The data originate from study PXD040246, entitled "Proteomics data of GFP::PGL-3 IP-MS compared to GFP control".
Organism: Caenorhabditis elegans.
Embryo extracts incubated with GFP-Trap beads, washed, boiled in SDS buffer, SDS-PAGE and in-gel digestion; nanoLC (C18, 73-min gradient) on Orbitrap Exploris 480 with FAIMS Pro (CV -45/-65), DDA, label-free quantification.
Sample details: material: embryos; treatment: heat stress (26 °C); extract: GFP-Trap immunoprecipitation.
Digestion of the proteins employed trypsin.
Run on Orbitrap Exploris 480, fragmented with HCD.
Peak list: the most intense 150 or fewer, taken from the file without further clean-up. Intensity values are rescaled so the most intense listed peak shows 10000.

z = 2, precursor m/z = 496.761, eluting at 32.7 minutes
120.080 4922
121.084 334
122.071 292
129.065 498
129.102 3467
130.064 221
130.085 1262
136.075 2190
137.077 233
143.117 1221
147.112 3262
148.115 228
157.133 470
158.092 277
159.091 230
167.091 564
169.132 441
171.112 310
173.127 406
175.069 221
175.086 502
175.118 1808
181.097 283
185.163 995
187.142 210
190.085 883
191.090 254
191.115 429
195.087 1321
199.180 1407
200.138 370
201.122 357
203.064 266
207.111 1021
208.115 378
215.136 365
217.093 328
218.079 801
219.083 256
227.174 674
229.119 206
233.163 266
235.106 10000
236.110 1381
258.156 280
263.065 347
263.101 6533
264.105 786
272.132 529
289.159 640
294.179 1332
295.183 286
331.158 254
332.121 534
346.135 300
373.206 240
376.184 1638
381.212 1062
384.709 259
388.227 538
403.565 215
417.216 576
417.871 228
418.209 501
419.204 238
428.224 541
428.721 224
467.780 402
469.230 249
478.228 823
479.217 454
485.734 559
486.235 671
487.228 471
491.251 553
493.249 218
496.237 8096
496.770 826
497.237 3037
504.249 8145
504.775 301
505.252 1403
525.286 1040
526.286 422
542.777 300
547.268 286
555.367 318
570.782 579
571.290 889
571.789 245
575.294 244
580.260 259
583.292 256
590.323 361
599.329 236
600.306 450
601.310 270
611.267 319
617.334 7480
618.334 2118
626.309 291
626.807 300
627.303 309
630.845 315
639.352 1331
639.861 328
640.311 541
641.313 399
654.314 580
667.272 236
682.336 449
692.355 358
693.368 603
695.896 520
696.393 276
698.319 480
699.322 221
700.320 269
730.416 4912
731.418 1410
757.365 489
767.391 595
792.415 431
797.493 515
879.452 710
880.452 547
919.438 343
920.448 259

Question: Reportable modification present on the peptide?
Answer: Nope.

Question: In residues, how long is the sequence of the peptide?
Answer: Number of residues: 8.

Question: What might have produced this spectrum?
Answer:
1. DFLISQNR	0.99

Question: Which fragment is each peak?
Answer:
mz,ion
120.08,immonium F
121.08,immonium F isotope
158.09,y1-NH3
173.13,int(IS-CO)
175.12,y1
199.18,int(LI-CO)
201.12,int(IS)
227.17,int(LI)
235.11,a2
236.11,a2 isotope
263.10,b2
264.11,b2 isotope
272.13,y2-NH3
289.16,y2
376.18,b3
417.22,y3
486.24,y4-H2O
504.25,y4
505.25,y4 isotope
600.31,y5-NH3
601.31,y5-NH3 isotope
617.33,y5
618.33,y5 isotope
730.42,y6
731.42,y6 isotope